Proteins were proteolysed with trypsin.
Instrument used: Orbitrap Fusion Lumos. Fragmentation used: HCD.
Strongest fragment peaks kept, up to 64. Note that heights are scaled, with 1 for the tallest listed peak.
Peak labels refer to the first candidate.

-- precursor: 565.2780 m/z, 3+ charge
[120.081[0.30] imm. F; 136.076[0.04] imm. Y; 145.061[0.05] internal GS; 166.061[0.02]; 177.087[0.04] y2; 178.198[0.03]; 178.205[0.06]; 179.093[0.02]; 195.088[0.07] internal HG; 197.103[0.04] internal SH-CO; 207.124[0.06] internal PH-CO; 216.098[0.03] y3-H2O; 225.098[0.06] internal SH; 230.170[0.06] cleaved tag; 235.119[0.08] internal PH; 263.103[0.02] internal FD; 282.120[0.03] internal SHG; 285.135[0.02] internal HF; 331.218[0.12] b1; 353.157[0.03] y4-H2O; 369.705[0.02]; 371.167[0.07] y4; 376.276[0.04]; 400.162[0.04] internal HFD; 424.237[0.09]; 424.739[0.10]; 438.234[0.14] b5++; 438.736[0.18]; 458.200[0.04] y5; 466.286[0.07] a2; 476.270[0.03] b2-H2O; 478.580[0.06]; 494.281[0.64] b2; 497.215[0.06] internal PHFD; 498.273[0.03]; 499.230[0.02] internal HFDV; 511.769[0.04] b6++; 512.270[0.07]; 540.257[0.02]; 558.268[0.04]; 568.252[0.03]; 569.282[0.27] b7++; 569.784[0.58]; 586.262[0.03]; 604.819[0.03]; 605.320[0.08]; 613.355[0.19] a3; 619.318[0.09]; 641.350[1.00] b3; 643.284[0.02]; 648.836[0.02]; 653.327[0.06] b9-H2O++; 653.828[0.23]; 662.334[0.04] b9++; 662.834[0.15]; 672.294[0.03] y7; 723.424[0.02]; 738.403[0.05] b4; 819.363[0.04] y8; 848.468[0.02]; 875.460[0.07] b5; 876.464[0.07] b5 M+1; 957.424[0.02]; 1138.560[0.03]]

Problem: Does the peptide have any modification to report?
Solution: Yes, specifically a TMT 6/10/11-plex tag on the N-terminus.

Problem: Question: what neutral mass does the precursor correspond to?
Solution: First m/z − 1.00728, then × 3: 1692.812 Da.

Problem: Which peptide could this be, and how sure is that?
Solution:
- [+229.1629]-TYFPHFDVSHGSA, 99%

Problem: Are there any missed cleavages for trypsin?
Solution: None.

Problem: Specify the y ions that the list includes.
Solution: y2, y4, y5, y7 and y8.

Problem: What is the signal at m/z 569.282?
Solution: The signal at m/z 569.282 corresponds to b7++, namely the first 7 residues (TYFPHFD), charge 2+.

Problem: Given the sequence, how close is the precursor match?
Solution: m/z (calc) = 565.2772; error = +1.3 ppm.